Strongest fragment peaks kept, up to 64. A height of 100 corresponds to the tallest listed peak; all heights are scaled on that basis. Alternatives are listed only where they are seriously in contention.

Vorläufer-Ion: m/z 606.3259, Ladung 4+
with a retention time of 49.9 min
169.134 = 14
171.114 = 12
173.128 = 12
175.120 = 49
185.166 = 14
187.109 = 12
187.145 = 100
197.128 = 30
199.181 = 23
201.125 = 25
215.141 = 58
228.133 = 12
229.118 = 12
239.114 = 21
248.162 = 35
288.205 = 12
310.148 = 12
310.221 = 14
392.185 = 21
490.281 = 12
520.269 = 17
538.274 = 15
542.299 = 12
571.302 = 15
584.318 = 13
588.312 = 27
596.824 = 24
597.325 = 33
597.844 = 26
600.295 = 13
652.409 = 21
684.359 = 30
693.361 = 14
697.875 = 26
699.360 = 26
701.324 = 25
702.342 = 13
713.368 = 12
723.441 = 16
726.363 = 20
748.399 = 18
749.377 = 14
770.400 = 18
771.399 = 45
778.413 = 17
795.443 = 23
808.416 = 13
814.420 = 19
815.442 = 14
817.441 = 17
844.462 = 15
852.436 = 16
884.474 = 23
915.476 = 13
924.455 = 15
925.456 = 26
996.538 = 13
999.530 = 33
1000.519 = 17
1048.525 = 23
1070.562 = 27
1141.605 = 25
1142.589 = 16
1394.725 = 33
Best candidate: LTLYDIAHTPGVAADLSH[+57.0215]IETK (0.65); alternatively LTLYDIAHTPGVAADLSHIE[+57.0215]TK (0.20)
Too few site-determining ions to place the modification firmly.
Protein match: Malate dehydrogenase, mitochondrial (MDH2, P40926)
Residues: 53-74
Species: Homo sapiens
Observed mass: 2421.274 Da
Identified fragments (top candidate):
248.162 y2+
490.281 y4+
684.359 y5+
771.399 y6+
884.474 y7+
999.530 y8+
1070.562 y9+
1141.605 y10+
571.302 y10++
1394.725 y13+
697.875 y13++
748.399 y14++
852.436 y16++
770.400 y21+++
215.141 b2+
808.416 y15-NH3++
197.128 b2-H2O+
310.221 b3-H2O+
588.312 b5-H2O+
817.441 b16-H2O++
187.145 a2+
171.114 int VA
173.128 int LS-CO
201.125 int LS
229.118 int DI
239.114 int HT
392.185 int LYD

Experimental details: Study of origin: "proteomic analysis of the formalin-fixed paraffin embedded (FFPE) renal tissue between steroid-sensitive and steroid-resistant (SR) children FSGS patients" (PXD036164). Sample from Homo sapiens. Proteins were subjected to digestion with trypsin. The measurements used Q Exactive HF as the mass spectrometer and HCD for fragmentation.